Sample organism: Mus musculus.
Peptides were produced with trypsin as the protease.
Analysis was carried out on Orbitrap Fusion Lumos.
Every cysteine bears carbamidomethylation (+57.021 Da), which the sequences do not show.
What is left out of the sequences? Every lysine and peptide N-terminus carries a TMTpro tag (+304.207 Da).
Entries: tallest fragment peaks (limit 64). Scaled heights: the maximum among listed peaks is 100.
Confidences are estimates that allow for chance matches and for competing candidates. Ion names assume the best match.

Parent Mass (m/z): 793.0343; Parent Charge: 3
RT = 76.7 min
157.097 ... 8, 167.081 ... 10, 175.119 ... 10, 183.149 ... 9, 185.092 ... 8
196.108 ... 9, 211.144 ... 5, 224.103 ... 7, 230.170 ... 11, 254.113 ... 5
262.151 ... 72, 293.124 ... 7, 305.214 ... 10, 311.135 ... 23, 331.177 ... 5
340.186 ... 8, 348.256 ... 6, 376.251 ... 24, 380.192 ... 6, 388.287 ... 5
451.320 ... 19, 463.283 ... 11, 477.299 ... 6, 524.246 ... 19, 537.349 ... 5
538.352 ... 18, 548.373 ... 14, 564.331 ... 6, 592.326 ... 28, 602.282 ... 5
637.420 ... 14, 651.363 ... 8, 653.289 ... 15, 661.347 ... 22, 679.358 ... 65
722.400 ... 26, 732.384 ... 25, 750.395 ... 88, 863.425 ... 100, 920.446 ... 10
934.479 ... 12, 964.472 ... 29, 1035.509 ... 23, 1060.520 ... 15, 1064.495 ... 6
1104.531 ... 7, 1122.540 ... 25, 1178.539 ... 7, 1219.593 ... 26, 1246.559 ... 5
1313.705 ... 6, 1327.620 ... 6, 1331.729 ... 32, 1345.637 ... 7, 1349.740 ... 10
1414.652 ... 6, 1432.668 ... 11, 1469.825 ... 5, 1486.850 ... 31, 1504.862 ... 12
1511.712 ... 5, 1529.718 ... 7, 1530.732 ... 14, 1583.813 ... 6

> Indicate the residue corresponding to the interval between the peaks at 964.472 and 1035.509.
Delta = 71.037; match: alanine (A) (residue mass 71.037).

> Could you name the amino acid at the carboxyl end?
R (arginine).

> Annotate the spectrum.
y1+ at 175.119; y2+ at 262.151; y4+ at 524.246; y5+ at 653.289; y7+ at 863.425; y8+ at 964.472; y9+ at 1035.509; y10+ at 1122.540; y11+ at 1219.593; b1+ at 376.251; b2+ at 463.283; b3+ at 592.326; b4+ at 679.358; b5+ at 750.395; b7+ at 934.479; y4-NH3++ at 254.113; y10-H2O+ at 1104.531; y13-H3PO4+ at 1345.637; y14-H3PO4+ at 1432.668; y15-H3PO4+ at 1529.718; b4-H2O+ at 661.347; b5-H2O+ at 732.384; b9-H3PO4+ at 1060.520; a1+ at 348.256; a3+ at 564.331; a4+ at 651.363; a5+ at 722.400; internal PS-CO at 157.097; internal PS-H2O at 167.081; internal PL-CO at 183.149; internal PS at 185.092; internal PL at 211.144; internal PLE at 340.186; internal PLEFD at 602.282; tag ion at 305.214

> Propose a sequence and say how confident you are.
1) ASESAPSGS(ph)PSATPLEFDSR - 0.98